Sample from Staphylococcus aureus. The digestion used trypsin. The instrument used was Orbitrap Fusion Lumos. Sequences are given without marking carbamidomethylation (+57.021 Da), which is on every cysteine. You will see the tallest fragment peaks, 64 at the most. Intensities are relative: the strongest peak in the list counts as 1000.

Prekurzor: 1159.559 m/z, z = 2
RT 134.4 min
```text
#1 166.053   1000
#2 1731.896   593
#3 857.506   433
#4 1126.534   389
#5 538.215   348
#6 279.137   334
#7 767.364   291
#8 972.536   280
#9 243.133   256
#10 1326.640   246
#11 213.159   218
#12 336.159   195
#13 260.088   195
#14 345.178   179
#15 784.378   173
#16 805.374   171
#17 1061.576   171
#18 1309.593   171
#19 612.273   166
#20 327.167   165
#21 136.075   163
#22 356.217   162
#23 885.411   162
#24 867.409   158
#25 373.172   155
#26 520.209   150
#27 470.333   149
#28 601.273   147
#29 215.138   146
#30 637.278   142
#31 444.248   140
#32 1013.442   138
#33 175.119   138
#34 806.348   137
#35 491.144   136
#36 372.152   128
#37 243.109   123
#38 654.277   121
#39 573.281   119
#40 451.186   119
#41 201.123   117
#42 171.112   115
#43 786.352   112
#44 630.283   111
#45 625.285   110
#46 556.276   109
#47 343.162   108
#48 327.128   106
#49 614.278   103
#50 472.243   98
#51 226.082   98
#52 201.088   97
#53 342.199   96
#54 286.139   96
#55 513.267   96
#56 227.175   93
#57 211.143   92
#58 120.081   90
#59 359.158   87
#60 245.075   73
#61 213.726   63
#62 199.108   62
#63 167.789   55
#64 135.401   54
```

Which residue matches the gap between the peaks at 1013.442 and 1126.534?
A difference of 113.092 is observed; it matches leucine or isoleucine (L/I), residue mass 113.084.

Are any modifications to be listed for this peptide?
Yes - oxidation on M21.

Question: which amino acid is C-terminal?
Methionine (M).

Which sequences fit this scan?
  IENQEGIDNIAEILEVSDGLM[+15.9949]: 99%

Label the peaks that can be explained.
166.053 (y1) | 215.138 (a2) | 243.133 (b2) | 260.088 (internal SDG) | 279.137 (y2) | 286.139 (internal GID) | 336.159 (y3) | 342.199 (internal LEV) | 343.162 (internal IDN) | 356.217 (internal EIL) | 359.158 (internal VSDG) | 372.152 (internal ENQ) | 373.172 (internal SDGL) | 451.186 (y4) | 520.209 (y5-H2O) | 538.215 (y5) | 614.278 (b5) | 637.278 (y6) | 654.277 (b6-NH3) | 767.364 (b7-NH3) | 784.378 (b7) | 1013.442 (b9) | 1126.534 (b10) | 1309.593 (b12-NH3)

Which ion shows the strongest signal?
You are looking at y1 at m/z 166.053, which corresponds to the last residue (M), charge 1+.